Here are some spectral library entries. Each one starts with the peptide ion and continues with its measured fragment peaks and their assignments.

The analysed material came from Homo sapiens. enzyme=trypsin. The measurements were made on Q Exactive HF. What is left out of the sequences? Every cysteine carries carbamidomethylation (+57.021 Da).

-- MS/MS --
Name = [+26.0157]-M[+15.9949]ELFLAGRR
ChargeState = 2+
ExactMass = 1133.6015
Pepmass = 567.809
102.055;6206 (immonium E)
122.751;3848
143.530;4159
144.850;4274
146.064;5955 (a1)
174.059;6402 (b1)
175.119;9999 (y1)
202.116;4350
206.577;4361
303.102;8247 (b2)
416.186;5095 (b3)
702.404;4909 (y6-NH3)
Est. probability: 90%